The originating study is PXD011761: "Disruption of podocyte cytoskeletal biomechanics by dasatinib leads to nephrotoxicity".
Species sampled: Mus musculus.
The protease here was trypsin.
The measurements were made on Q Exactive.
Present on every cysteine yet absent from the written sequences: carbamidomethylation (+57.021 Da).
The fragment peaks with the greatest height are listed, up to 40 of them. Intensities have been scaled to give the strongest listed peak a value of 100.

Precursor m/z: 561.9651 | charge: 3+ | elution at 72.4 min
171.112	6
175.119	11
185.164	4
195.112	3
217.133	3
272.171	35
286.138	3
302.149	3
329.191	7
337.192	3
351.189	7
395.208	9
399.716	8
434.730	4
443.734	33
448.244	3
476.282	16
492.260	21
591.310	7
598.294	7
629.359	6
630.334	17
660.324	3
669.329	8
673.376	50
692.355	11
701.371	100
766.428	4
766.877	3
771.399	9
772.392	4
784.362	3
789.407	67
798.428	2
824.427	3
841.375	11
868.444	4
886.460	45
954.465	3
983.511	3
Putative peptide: TARPFGAPPPTDSTLR
Probability correct: 0.99
PTMs: none
Calculated monoisotopic mass: 1682.8740 Da
Intensity explained: 80%
Species: Mus musculus
Observed mass: 1682.873 Da
Annotated peaks:
mz,ion
175.119,y1
195.112,internal-PP
302.149,internal-PFG
329.191,b3
351.189,b7^2
395.208,y7^2
399.716,b8^2
434.730,y8-18^2
443.734,y8^2
448.244,b9^2
476.282,y4
492.260,y9^2
591.310,y5
630.334,b6
673.376,a7
692.355,y6
701.371,b7
771.399,y7-18
789.407,y7
798.428,b8
868.444,y8-18
886.460,y8
983.511,y9